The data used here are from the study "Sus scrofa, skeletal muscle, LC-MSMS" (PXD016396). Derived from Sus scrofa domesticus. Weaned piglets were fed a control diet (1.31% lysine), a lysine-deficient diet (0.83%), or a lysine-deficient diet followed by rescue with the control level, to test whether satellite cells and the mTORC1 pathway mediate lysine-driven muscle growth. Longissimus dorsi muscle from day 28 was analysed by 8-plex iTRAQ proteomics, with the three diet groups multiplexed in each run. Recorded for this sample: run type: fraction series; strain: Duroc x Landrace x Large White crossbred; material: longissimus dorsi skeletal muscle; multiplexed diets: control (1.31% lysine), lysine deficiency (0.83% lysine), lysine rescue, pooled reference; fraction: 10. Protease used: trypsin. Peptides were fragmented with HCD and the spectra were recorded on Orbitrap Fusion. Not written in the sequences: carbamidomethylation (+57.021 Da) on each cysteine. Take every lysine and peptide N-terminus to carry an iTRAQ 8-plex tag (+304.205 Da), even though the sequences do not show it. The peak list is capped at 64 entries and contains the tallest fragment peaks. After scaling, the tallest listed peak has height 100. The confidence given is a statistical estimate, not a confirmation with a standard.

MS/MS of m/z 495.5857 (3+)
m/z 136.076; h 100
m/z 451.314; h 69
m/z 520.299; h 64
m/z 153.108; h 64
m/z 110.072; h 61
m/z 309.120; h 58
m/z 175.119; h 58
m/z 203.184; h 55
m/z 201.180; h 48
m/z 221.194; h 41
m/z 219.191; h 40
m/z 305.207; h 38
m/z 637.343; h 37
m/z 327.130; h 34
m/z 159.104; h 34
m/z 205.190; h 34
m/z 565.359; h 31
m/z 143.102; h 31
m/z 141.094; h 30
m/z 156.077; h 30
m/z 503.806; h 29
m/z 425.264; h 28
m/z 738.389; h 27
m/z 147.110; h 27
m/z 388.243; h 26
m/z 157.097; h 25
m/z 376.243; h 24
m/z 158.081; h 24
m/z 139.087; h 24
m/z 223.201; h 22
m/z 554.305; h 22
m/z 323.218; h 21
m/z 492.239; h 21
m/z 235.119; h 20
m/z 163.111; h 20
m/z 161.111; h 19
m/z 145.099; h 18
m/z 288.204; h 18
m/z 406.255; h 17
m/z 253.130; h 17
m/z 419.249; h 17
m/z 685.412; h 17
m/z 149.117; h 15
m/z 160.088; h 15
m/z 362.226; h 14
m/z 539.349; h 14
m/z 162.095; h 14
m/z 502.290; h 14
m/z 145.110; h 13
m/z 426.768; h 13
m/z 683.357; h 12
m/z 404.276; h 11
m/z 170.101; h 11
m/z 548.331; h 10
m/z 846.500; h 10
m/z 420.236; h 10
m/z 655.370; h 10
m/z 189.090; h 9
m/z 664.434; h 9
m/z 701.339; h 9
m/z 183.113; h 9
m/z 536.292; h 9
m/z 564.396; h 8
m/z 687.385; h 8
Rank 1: TNYTM[Oxidation]EHIR
Confidence: 99%
Other possibilities: none close
Monoisotopic mass: 1483.7396 Da | Precursor error: -2.9 ppm | From protein: Actinin, alpha 4 (ACTN4, A0A0B8S0C5) | Species: Sus scrofa | Observed mass: 1483.735 Da | Cleavage: one end was not made by the enzyme | Residues the ladder does not order: none
Peaks accounted for:
110.072: imm H
136.076: imm Y
175.119: y1
288.204: y2
406.255: b1
425.264: y3
502.290: b2-H2O
520.299: b2
536.292: y4-H2O
554.305: y4
637.343: y5-CH4SO
655.370: a3
683.357: b3
701.339: y5
738.389: y6-CH4SO